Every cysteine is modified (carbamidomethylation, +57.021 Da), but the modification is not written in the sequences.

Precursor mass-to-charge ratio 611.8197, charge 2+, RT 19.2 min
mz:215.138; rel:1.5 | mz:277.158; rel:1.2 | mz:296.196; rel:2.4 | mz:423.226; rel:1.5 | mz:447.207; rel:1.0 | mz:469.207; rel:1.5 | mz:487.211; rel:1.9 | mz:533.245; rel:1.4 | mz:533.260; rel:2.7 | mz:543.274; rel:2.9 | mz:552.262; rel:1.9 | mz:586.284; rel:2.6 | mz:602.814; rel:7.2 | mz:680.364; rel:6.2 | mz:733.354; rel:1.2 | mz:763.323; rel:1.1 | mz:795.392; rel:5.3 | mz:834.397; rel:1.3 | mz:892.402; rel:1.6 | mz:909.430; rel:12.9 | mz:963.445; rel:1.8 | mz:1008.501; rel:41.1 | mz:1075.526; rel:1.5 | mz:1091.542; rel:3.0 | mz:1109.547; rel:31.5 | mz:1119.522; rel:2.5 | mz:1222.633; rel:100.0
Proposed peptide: ITVNDKEFEK, very high
Modified residues: none
Molecular formula: C54H87N13O19
Theoretical neutral mass: 1221.6241 Da
Organism: Brucella abortus
Stretches of unproven order: F8-K10
Assignments: 423.23 is y3; 552.26 is y4; 680.36 is y5; 795.39 is y6; 909.43 is y7; 1008.50 is y8; 1109.55 is y9; 215.14 is b2; 543.27 is b5; 892.40 is y7-NH3; 1091.54 is y9-H2O; 296.20 is b3-H2O; 602.81 is precursor-H2O²⁺; 1222.63 is precursor

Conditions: Sample species: Brucella abortus. Experimental condition: material: cell lysate; extract: Strep-tag affinity pull-down of MpcA (MagStrep XT beads). The sample was digested using trypsin. Instrument for these spectra: timsTOF Pro.